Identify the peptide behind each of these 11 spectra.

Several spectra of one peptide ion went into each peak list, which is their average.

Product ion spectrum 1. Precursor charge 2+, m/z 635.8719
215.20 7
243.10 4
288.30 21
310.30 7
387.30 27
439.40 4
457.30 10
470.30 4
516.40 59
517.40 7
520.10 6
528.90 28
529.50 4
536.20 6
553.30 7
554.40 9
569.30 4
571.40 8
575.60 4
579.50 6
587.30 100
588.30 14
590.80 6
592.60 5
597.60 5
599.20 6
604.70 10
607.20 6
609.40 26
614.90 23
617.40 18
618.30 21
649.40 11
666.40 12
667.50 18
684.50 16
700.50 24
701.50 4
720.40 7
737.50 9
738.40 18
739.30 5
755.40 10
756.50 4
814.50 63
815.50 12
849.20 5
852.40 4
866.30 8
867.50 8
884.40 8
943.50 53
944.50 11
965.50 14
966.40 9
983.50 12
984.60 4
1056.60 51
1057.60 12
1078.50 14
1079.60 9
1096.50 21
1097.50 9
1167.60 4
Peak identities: b_2 = 215.20, y_2 = 288.30, b_3-H2O = 310.30, y_3 = 387.30, b_4-H2O = 439.40, b_4 = 457.30, y_4 = 516.40, y_4 iso1 = 517.40, y_9 2+ = 528.90, b_5-H2O = 553.30, b_5-NH3 = 554.40, y_5-H2O = 569.30, b_5 = 571.40, y_10 2+ = 579.50, y_5 = 587.30, y_5 iso1 = 588.30, b_6-H2O = 666.40, b_6-NH3 = 667.50, b_6 = 684.50, y_6 = 700.50, y_6 iso1 = 701.50, b_7-H2O = 737.50, b_7-NH3 = 738.40, b_7-NH3 iso1 = 739.30, b_7 = 755.40, b_7 iso1 = 756.50, y_7 = 814.50, y_7 iso1 = 815.50, b_8-NH3 = 867.50, b_8 = 884.40, y_8 = 943.50, y_8 iso1 = 944.50, b_9-H2O = 965.50, b_9-H2O iso1 = 966.40, b_9 = 983.50, b_9 iso1 = 984.60, y_9 = 1056.60, y_9 iso1 = 1057.60, b_10-H2O = 1078.50, b_10 = 1096.50, b_10 iso1 = 1097.50
Assignment: LTIENLAEVLR [99%]
Calculated mass: 1269.7293 Da | Protein: Protein mmf2, mitochondrial (mmf2, Q9UR06) | Species: Schizosaccharomyces pombe

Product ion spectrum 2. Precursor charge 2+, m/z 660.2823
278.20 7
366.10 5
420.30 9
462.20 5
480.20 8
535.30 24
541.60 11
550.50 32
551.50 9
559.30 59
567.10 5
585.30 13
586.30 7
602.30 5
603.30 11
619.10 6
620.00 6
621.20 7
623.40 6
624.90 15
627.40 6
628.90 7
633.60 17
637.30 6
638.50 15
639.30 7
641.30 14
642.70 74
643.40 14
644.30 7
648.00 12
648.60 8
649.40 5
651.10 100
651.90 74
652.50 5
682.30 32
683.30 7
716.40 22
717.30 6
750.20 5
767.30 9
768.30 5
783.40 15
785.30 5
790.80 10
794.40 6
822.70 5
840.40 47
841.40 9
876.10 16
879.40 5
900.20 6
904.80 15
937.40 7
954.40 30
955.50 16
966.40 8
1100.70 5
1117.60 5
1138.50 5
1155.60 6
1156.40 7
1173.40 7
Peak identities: b_3 = 366.10, y_3 = 420.30, b_4-H2O = 462.20, b_4 = 480.20, y_4 = 535.30, y_9-H2O 2+ = 550.50, y_9 2+ = 559.30, b_6-NH3 = 621.20, precursor-H2O 2+ = 651.10, y_5 = 682.30, y_5 iso1 = 683.30, b_7-H2O = 767.30, y_6 = 783.40, b_7 = 785.30, y_7 = 840.40, y_7 iso1 = 841.40, y_8-NH3 = 937.40, y_8 = 954.40, y_8 iso1 = 955.50, y_9 = 1117.60, b_10-H2O = 1155.60, b_10-NH3 = 1156.40, b_10 = 1173.40
Assignment: SDYNGTFDC[Carbamidomethyl]LK [99%]
Calculated mass: 1318.5500 Da | Protein: Probable mitochondrial 2-oxodicarboxylate carrier (SPAC328.09, Q9P3T7) | Species: Schizosaccharomyces pombe

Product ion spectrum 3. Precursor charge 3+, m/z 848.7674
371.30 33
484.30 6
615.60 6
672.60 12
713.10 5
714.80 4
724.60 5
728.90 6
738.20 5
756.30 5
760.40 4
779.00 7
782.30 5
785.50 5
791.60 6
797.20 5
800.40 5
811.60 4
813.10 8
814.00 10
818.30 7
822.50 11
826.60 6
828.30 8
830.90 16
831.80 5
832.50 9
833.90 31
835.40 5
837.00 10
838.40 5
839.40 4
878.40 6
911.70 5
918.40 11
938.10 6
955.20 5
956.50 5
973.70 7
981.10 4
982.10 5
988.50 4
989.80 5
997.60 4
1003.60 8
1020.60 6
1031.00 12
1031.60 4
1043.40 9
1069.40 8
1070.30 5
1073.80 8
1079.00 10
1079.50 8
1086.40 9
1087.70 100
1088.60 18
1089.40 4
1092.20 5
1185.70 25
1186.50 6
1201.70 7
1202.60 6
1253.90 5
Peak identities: y_3 = 371.30, y_4 = 484.30, y_11 2+ = 672.60, y_12 2+ = 728.90, y_14 2+ = 814.00, y_7 = 828.30, b_8 = 918.40, y_8 = 956.50, b_18 2+ = 1031.00, y_18-H2O 2+ or y_18-NH3 2+ = 1043.40, y_9 = 1069.40, y_9 iso1 = 1070.30, b_19-H2O 2+ or b_19-NH3 2+ = 1079.00, b_19 2+ = 1087.70, b_21 2+ = 1185.70, b_11 = 1201.70, b_11 iso1 = 1202.60
Assignment: SQLLNAYQAVLNC[Carbamidomethyl]LQDNDLPVR [99%]
Calculated mass: 2543.2802 Da | Protein: Probable importin c550.11 (SPCC550.11, O59809) | Species: Schizosaccharomyces pombe

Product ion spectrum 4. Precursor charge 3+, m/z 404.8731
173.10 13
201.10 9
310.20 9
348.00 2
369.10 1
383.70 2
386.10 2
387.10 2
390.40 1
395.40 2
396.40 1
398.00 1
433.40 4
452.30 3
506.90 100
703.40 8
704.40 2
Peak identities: a_2 = 173.10, b_2 = 201.10, y_2 = 310.20, y_6 2+ = 383.70, y_7 2+ = 433.40, b_8 2+ = 452.30, y_8 2+ = 506.90
Assignment: SLFVGHFDYK [90%]
Calculated mass: 1211.5975 Da | Protein: Probable nucleolar GTP-binding protein 1 (nog1, O94659) | Species: Schizosaccharomyces pombe

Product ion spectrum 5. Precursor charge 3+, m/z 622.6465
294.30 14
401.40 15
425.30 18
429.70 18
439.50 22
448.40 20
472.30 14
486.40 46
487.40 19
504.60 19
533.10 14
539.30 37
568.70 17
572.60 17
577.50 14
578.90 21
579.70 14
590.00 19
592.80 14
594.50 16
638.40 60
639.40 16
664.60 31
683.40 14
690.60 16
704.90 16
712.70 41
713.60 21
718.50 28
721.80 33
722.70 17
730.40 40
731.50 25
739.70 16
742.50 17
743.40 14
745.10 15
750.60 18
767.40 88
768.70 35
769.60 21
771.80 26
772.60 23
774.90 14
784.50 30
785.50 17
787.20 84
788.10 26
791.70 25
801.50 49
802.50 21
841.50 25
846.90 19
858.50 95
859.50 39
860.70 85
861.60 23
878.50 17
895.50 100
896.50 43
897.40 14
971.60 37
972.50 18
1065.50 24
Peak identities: y_2 = 294.30, y_3 = 425.30, b_8 2+ = 429.70, y_7 2+ = 448.40, b_9 2+ = 486.40, y_4 = 539.30, y_5 = 638.40, y_5 iso1 = 639.40, b_12 2+ = 664.60, b_13-H2O 2+ = 712.70, b_13 2+ = 721.80, b_6 = 730.40, y_6 = 767.40, b_14 2+ = 787.20, b_7 = 801.50, b_7 iso1 = 802.50, b_8 = 858.50, b_8 iso1 = 859.50, b_15 2+ = 860.70, y_7-NH3 = 878.50, y_7 = 895.50, y_7 iso1 = 896.50, b_9 = 971.60, b_9 iso1 = 972.50, y_9 = 1065.50
Assignment: LNM[Oxidation]QNLAGIQEVNMFK [99%]
Calculated mass: 1864.9175 Da | Protein: Nascent polypeptide-associated complex subunit beta (btf3, Q92371) | Species: Schizosaccharomyces pombe

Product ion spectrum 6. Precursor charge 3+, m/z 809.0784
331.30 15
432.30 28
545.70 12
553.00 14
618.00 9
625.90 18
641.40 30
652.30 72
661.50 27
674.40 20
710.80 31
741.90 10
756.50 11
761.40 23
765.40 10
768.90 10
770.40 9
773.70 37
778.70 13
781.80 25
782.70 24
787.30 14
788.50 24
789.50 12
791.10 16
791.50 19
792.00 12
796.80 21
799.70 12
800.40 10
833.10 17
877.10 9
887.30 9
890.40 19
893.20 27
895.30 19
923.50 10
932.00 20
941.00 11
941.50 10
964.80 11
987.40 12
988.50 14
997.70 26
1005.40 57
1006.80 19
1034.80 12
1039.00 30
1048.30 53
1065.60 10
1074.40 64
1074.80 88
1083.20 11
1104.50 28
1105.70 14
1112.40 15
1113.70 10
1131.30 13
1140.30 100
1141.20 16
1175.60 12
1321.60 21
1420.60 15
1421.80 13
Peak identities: y_3 = 331.30, y_4 = 432.30, y_10 2+ = 553.00, b_11 2+ = 625.90, b_6 = 641.40, b_12-H2O 2+ = 652.30, b_12 2+ = 661.50, y_6 = 674.40, b_13 2+ = 710.80, y_7 = 761.40, b_7 = 788.50, b_7 iso1 = 789.50, b_15 2+ = 833.10, y_8 = 890.40, y_16 2+ = 893.20, b_17-H2O 2+ = 932.00, b_18-H2O 2+ or y_9-NH3 = 988.50, b_18 2+ = 997.70, y_9 = 1005.40, b_19-H2O 2+ = 1039.00, b_19 2+ = 1048.30, b_20-H2O 2+ = 1074.80, y_10 = 1104.50, y_10 iso1 = 1105.70, b_21 2+ = 1140.30, y_11 = 1175.60, b_12 = 1321.60, b_13 = 1420.60
Assignment: SPPVFLFVM[Oxidation]DTAVDESELTALK [99%]
Calculated mass: 2424.2134 Da | Protein: Protein transport protein sec23-2 (sec232, O94672) | Species: Schizosaccharomyces pombe

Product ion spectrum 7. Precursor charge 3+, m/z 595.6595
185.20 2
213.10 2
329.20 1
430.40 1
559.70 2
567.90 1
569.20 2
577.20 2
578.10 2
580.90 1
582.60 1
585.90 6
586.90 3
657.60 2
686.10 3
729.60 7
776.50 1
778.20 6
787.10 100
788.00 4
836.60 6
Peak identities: b_2 = 213.10, y_12 2+ = 686.10, y_13 2+ = 729.60, y_14 2+ = 787.10, y_15 2+ = 836.60
Assignment: IVDSGPILDKEELQTK [90%]
Calculated mass: 1783.9567 Da | Protein: MICOS complex subunit mic60 (mic60, O59725) | Species: Schizosaccharomyces pombe

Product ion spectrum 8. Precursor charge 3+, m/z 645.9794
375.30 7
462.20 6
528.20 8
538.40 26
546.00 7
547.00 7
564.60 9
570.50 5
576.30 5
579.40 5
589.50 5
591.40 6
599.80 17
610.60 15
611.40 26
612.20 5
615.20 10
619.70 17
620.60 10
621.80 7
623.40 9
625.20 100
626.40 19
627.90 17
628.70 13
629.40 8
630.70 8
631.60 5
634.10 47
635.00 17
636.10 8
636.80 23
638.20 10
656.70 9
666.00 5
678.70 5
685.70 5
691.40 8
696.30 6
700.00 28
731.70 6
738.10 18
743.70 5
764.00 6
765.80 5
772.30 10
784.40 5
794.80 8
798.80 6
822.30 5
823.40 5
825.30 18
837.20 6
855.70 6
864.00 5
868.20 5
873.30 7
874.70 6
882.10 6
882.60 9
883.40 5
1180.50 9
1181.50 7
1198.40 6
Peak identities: y_3 = 375.30, b_4 = 462.20, y_4 = 538.40, b_10 2+ = 599.80, y_5 = 625.20, b_11 2+ = 656.70, b_6 = 696.30, b_12 2+ = 700.00, y_12 2+ or y_6 = 738.10, b_13-H2O 2+ = 772.30, y_13 2+ = 794.80, y_7 = 825.30, b_10 = 1198.40
Assignment: QGYLSFWNDSISYSLR [99%]
Calculated mass: 1934.9163 Da | Protein: Vacuolar protein sorting-associated protein 74 (vps74, O14205) | Species: Schizosaccharomyces pombe

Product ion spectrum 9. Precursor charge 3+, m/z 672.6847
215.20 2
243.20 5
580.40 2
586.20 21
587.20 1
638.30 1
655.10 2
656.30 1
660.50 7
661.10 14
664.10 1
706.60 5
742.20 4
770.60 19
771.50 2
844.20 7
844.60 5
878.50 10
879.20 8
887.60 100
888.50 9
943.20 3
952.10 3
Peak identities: b_2 = 243.20, y_16-H2O 3+ = 586.20, y_12 2+ = 706.60, y_13 2+ = 742.20, y_14 2+ = 770.60, y_16-H2O 2+ = 878.50, y_16 2+ = 887.60, y_17-H2O 2+ = 943.20, y_17 2+ = 952.10
Assignment: LESFGASSLLIELSQEHR [90%]
Calculated mass: 2015.0324 Da | Protein: U3 small nucleolar RNA-associated protein 10 (utp10, O60179) | Species: Schizosaccharomyces pombe

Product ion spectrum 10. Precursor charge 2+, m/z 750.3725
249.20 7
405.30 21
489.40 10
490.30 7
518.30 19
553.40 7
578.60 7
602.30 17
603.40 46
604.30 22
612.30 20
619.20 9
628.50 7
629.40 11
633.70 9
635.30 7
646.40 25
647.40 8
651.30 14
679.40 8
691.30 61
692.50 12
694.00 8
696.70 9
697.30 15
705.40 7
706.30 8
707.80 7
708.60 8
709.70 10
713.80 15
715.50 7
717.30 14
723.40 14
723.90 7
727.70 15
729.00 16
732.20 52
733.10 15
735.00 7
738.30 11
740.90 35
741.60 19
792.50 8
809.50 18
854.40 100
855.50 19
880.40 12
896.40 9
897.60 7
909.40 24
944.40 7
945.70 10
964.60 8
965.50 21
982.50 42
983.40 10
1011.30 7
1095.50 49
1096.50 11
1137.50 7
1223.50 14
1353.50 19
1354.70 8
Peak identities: a_2 = 249.20, b_3 = 405.30, y_4 = 489.40, b_4 = 518.30, y_10-H2O 2+ = 603.40, y_5 = 604.30, y_10 2+ = 612.30, b_5-H2O = 628.50, b_5-NH3 = 629.40, b_5 = 646.40, b_5 iso1 = 647.40, y_6 = 691.30, y_11 2+ = 694.00, precursor-H2O 2+ = 740.90, b_6-NH3 = 792.50, b_6 = 809.50, y_7 = 854.40, y_7 iso1 = 855.50, b_7 = 896.40, y_8-NH3 = 965.50, y_8 = 982.50, y_8 iso1 = 983.40, y_9 = 1095.50, y_9 iso1 = 1096.50, y_10 = 1223.50, b_11 = 1353.50, b_11 iso1 = 1354.70
Assignment: LYQLQYSDENVK [99%]
Calculated mass: 1498.7304 Da | Protein: U3 small nucleolar RNA-associated protein 4 (utp4, O60161) | Species: Schizosaccharomyces pombe

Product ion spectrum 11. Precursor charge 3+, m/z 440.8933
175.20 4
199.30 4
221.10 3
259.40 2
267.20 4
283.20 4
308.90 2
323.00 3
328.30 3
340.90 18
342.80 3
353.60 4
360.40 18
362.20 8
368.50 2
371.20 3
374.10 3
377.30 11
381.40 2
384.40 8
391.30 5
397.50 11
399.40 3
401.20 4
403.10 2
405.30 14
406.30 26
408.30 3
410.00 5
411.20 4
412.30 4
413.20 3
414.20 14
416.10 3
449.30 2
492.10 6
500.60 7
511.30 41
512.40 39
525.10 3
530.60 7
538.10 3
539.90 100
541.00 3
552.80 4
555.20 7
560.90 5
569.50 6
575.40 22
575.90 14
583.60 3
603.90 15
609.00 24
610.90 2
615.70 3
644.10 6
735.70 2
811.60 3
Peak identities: y_1 = 175.20, y_9 3+ = 360.40, y_6 2+ = 406.30, y_8 2+ = 511.30, y_9 2+ = 539.90, y_10 2+ = 575.40, y_11 2+ = 603.90
Assignment: NGAGPILEEHQR [99%]
Calculated mass: 1319.6582 Da | Protein: Porphobilinogen deaminase (hem3, Q09899) | Species: Schizosaccharomyces pombe

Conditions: Species sampled: Schizosaccharomyces pombe. Fragmentation by CID. Fragment masses are of low resolution, good to about 0.5 m/z.